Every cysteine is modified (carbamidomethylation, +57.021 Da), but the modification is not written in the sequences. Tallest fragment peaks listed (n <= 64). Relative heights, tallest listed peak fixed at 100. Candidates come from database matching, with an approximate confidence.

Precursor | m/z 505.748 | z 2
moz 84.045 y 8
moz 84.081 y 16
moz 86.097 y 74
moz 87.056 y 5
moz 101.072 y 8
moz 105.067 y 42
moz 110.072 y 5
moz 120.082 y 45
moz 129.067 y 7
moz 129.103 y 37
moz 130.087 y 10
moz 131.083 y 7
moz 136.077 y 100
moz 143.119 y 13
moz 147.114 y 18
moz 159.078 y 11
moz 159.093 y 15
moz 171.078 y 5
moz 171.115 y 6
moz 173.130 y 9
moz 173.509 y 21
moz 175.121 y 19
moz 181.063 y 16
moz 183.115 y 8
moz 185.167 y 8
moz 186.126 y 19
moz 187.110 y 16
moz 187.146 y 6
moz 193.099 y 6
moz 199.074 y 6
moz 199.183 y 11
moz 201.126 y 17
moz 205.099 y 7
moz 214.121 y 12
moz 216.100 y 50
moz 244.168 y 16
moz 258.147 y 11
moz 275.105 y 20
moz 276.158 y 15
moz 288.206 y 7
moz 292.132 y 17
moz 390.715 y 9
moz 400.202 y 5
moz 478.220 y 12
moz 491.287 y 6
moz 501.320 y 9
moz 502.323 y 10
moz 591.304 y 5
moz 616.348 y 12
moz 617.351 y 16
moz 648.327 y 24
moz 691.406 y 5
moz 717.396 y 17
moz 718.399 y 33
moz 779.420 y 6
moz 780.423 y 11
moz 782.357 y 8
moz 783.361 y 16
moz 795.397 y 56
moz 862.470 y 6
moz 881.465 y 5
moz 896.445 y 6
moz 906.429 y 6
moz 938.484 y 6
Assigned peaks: y(1) at 147.114; y(2) at 276.158; y(4) at 478.220; y(5) at 591.304; y(6) at 648.327; y(7) at 795.397; b(2) at 216.100; y(1)-H2O at 129.103; y(1)-NH3 at 130.087; y(2)-H2O at 258.147; y(8)-NH3 at 906.429; b(2)-NH3 at 199.074; immonium E-H2O at 84.045; immonium K-NH3 at 84.081; immonium L/I at 86.097; immonium Q at 101.072; immonium F at 120.082
First choice: SQFGLSDEK 99%
PTMs: none; Chemical formula: C43H67N11O17

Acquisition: The analysed material came from Saccharomyces cerevisiae. Conditions of this sample: method: nano C18 LC, Orbitrap Fusion DDA, label-free. Digestion was done with trypsin. Fragmentation | HCD.